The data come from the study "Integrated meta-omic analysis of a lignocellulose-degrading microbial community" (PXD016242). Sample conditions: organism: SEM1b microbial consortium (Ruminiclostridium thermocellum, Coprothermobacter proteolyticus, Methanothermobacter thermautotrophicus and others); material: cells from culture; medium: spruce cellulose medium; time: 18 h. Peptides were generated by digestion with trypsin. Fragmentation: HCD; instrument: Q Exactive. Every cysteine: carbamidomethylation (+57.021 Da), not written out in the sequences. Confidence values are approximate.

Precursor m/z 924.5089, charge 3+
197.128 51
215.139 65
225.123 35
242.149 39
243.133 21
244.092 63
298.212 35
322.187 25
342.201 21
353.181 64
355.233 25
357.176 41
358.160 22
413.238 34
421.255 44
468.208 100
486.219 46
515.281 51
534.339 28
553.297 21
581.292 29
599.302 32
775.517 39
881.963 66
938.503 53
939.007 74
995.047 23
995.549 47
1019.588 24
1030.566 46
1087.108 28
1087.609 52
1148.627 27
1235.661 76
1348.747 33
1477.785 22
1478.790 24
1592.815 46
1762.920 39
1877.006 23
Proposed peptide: ELQDIIAILGLDELSEEDKLIVFR [0.99]
Molecular formula: C125H207N29O41 | Neutral mass: 2770.505 Da | Residues whose order the peaks leave open: E1-L2, Q3-D4, G10-L11, E17-D18, K19-L20, F23-R24
Fragment matches: 215.139 (a2); 225.123 (b2-18); 242.149 (internal LQ); 243.133 (b2); 244.092 (internal QD); 298.212 (internal IIA); 322.187 (y2); 342.201 (internal DII); 353.181 (b3-18); 355.233 (internal AILG); 357.176 (internal LQD); 358.160 (internal LDE); 413.238 (internal DIIA); 421.255 (y3); 468.208 (b4-18); 486.219 (b4); 534.339 (y4); 581.292 (b5-18); 599.302 (b5); 775.517 (y6); 881.963 (y15^2); 938.503 (y16^2); 939.007 (y16^2 iso1); 995.047 (y17^2); 995.549 (y17^2 iso1); 1019.588 (y8); 1030.566 (y18^2); 1087.108 (y19^2); 1087.609 (y19^2 iso1); 1148.627 (y9); 1235.661 (y10); 1348.747 (y11); 1477.785 (y12); 1478.790 (y12 iso1); 1592.815 (y13); 1762.920 (y15)